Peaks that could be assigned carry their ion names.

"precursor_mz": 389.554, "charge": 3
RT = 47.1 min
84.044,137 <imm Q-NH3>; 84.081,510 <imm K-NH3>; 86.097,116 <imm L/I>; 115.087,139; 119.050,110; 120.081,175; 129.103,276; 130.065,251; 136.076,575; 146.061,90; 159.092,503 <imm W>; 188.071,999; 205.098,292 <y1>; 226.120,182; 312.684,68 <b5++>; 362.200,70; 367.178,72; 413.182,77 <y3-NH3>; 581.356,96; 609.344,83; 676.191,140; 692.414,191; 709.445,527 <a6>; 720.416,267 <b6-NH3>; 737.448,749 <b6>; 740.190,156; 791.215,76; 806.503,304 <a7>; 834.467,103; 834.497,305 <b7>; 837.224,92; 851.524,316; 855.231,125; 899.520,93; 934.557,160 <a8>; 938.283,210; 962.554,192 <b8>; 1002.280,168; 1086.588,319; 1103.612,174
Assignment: KQNRPIPQW [99%]
Formula: C53H83N17O13
Monoisotopic mass: 1165.6356 Da
Explained intensity: 44%
Bonds covered: 4 of 8
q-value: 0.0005
Neutral mass: 1165.640 Da
Order taken from the database: K1-P5

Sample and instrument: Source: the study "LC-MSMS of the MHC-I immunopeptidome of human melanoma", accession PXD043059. Source species: Homo sapiens. The sample: extract: MHC class I immunoprecipitated peptides. Data were acquired on peptides that had not been treated with a protease. MS used: orbitrap.